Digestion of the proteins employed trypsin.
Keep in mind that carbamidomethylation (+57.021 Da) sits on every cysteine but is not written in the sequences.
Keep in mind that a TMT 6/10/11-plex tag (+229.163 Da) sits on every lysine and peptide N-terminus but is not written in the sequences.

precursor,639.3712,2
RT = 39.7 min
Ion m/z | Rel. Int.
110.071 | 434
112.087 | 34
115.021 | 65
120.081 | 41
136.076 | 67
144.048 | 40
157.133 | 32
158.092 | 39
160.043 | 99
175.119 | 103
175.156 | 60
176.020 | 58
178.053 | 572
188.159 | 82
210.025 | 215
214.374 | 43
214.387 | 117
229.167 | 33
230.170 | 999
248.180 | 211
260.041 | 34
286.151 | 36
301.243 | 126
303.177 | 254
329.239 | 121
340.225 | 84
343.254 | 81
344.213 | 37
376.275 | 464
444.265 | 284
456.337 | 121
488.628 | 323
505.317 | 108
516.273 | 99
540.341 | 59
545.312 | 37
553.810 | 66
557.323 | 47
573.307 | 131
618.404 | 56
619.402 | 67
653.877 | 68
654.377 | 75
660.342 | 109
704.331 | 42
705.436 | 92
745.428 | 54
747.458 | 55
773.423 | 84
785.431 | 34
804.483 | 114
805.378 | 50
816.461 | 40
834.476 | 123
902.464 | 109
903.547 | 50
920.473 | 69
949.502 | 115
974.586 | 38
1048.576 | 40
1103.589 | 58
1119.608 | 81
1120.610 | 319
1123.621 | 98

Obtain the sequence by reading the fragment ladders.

The precursor, m/z 639.3712 with charge state 2+, has neutral mass 1276.728 Da.

y ladder, starting at 19.018 for water plus a proton, read from the C-terminus:
y1 376.275: +357.257 = K(+229.16)
y2 505.317: +129.042 = E
y3 618.404: +113.087 = L/I
y4 705.436: +87.032 = S
y5 834.476: +129.040 = E
y6 949.502: +115.026 = D
Intact peptide (MH+) less the final y ion: 328.23 = V with the terminal +229.16

We read the b series from the N-terminus, starting from a proton (1.007):
b1 329.239: +328.232 = V with the terminal +229.16
b2 444.265: +115.026 = D
b3 573.307: +129.042 = E
b4 660.342: +87.035 = S
b5 773.423: +113.081 = L/I
b6 902.464: +129.041 = E
From: last b ion; to: whole peptide (MH+ - H2O); difference: 357.26 = K(+229.16)

The peptide in the match is VDESLEK, at 1276.728 Da by calculation. Telling L from I takes more than these masses.

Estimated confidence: very high
Fragment matches: cleaved tag 230.170, y1+ 376.275, b2+ 444.265, b3+ 573.307, a1+ 301.243, y5+ 834.476, b1+ 329.239, y6+ 949.502, b6+ 902.464, b4+ 660.342, y2+ 505.317, y4+ 705.436, b5+ 773.423, y3+ 618.404, a5+ 745.428, y5-H2O+ 816.461, y4-H2O++ 344.213, a3+ 545.312